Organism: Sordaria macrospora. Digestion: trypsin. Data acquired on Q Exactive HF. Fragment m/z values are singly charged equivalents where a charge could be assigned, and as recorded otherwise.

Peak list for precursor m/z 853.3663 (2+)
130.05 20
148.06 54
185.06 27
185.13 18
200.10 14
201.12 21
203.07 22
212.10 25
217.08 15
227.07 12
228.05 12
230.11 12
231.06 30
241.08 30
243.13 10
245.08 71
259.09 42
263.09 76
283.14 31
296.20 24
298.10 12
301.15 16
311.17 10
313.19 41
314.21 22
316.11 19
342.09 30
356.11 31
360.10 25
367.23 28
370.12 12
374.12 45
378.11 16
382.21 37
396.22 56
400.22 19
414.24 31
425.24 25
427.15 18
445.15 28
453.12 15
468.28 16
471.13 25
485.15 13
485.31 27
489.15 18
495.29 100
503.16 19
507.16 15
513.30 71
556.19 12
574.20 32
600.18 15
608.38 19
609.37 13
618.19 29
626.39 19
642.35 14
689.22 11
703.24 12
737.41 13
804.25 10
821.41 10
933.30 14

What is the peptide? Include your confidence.
IAQTVIEADEEEDDE
Estimated probability: 0.99
Also possible: -

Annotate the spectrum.
495.29,b5-18
263.09,y2
245.08,y2-18
513.30,b5
396.22,b4-18
148.06,y1
374.12,internal DEE
259.09,internal EE
313.19,b3
356.11,internal DEE-18
414.24,b4
283.14,internal AQT-18
231.06,internal DD
241.08,internal EE-18
618.19,y5-18
445.15,internal EADE
485.31,a5
360.10,y3-18
212.10,internal QT-18
296.20,internal TVI-18
314.21,internal TVI
203.07,internal DD-28
201.12,internal TV
130.05,y1-18
316.11,internal EAD
626.39,b6
400.22,internal AQTV
503.16,internal DEEE
608.38,b6-18
489.15,y4-18
185.13,b2
378.11,y3
301.15,internal AQT
507.16,y4
200.10,internal AQ
933.30,y8-18
230.11,internal QT
298.10,internal EAD-18
243.13,internal IE

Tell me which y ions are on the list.
y1, y2, y3 and y4.

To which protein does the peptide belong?
40S ribosomal protein S19 (SMACR_02105, A0A8S8ZGC6), residues 136 to 150.

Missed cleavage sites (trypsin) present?
No.

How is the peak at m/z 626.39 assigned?
m/z 626.39 represents b6, namely the first 6 residues (IAQTVI), charge 1+.